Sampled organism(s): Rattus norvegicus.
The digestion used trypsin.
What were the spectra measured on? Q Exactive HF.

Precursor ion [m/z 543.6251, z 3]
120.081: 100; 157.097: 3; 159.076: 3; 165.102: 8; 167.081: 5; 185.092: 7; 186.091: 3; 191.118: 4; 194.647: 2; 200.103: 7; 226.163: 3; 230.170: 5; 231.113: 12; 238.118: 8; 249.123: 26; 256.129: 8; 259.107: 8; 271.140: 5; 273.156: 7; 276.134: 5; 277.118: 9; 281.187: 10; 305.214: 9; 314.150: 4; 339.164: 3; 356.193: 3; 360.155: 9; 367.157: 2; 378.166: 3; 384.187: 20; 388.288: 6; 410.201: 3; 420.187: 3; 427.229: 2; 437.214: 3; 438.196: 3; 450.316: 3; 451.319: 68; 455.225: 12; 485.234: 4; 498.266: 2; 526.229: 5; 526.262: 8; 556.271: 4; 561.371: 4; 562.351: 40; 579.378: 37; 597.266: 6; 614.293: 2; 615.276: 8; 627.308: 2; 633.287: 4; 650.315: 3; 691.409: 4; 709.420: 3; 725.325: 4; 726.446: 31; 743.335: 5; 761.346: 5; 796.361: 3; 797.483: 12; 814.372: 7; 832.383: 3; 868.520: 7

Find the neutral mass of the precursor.
The calculation (m/z − 1.00728) × 3 returns 1627.853 Da.

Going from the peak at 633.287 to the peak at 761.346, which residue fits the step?
Gap: 128.059 | Match: glutamine (Q) | Residue mass: 128.059

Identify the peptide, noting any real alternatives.
EFTPSAQAAFQK(+304.21)
Reliability: almost certain

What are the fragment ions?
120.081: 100 [Imm-F]; 157.097: 3 [PS-CO internal]; 159.076: 3 [SA internal]; 165.102: 8 [?]; 167.081: 5 [PS-H2O internal]; 185.092: 7 [PS internal]; 186.091: 3 [?]; 191.118: 4 [?]; 194.647: 2 [?]; 200.103: 7 [AQ internal]; 226.163: 3 [y1++]; 230.170: 5 [?]; 231.113: 12 [?]; 238.118: 8 [PSA-H2O internal]; 249.123: 26 [a2+]; 256.129: 8 [PSA internal]; 259.107: 8 [b2-H2O+]; 271.140: 5 [AQA internal]; 273.156: 7 [?]; 276.134: 5 [FQ internal]; 277.118: 9 [b2+]; 281.187: 10 [?]; 305.214: 9 [tag ion]; 314.150: 4 [?]; 339.164: 3 [?]; 356.193: 3 [?]; 360.155: 9 [b3-H2O+]; 367.157: 2 [?]; 378.166: 3 [b3+]; 384.187: 20 [PSAQ internal]; 388.288: 6 [?]; 410.201: 3 [?]; 420.187: 3 [?]; 427.229: 2 [?]; 437.214: 3 [?]; 438.196: 3 [?]; 450.316: 3 [?]; 451.319: 68 [y1+]; 455.225: 12 [PSAQA internal]; 485.234: 4 [?]; 498.266: 2 [?]; 526.229: 5 [?]; 526.262: 8 [PSAQAA internal]; 556.271: 4 [?]; 561.371: 4 [y2-H2O+]; 562.351: 40 [y2-NH3+]; 579.378: 37 [y2+]; 597.266: 6 [?]; 614.293: 2 [?]; 615.276: 8 [b6-H2O+]; 627.308: 2 [?]; 633.287: 4 [b6+]; 650.315: 3 [?]; 691.409: 4 [?]; 709.420: 3 [y3-NH3+]; 725.325: 4 [?]; 726.446: 31 [y3+]; 743.335: 5 [b7-H2O+]; 761.346: 5 [b7+]; 796.361: 3 [?]; 797.483: 12 [y4+]; 814.372: 7 [b8-H2O+]; 832.383: 3 [b8+]; 868.520: 7 [y5+]

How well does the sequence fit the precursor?
Calc. m/z 543.6250, error +0.3 ppm.

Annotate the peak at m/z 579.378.
The signal at m/z 579.378 corresponds to y2+, namely the last 2 residues (QK), charge 1+.

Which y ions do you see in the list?
y1, y2, y3, y4 and y5.

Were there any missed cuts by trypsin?
No missed sites.